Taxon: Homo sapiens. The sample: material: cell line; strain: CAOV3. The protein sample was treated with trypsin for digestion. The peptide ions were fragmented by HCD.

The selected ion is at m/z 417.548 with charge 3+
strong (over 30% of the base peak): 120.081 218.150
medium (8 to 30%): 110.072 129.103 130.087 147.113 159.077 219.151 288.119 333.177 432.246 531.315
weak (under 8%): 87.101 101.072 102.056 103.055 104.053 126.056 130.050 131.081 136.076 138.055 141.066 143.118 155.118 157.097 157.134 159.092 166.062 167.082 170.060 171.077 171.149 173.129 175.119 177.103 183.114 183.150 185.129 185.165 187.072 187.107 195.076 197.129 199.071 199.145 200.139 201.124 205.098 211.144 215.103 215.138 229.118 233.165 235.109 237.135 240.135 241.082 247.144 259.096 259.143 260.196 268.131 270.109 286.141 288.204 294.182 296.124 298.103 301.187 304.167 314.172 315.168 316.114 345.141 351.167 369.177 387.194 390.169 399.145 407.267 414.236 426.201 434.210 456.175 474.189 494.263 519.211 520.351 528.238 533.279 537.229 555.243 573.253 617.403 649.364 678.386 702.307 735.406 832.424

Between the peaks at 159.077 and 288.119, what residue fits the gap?
It works out to 129.042, which fits glutamate (E) (residue mass 129.043).

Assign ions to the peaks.
102.056 Imm-E, 120.081 Imm-F, 129.103 y1-H2O, 130.087 y1-NH3, 131.081 a2, 141.066 b2-H2O, 147.113 y1, 157.097 int. VG, 159.077 b2, 171.149 int. VV-CO, 177.103 int. GF-CO, 187.072 int. GE, 187.107 int. VD-CO, 199.145 int. VV, 200.139 y2-H2O, 201.124 y2-NH3, 205.098 int. GF, 215.103 int. VD, 218.150 y2, 219.151 int. FV-CO, 229.118 int. EV, 241.082 int. EE-H2O, 247.144 int. FV, 259.096 int. EE, 268.131 int. EVG-H2O, 270.109 b3-H2O, 286.141 int. EVG, 288.119 b3, 298.103 int. GEE-H2O, 304.167 int. VGF, 314.172 int. VVD, 315.168 y3-H2O, 316.114 int. GEE, 333.177 y3, 414.236 y4-H2O, 432.246 y4, 531.315 y5, 555.243 b6-H2O, 573.253 b6, 678.386 y6, 702.307 b7-H2O, 735.406 y7

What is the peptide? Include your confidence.
TGEEVGFVVDAK (99%)

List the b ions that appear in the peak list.
b2, b3 and b6.

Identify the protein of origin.
Filamin-B (FLNB, O75369), residues 1630 to 1641.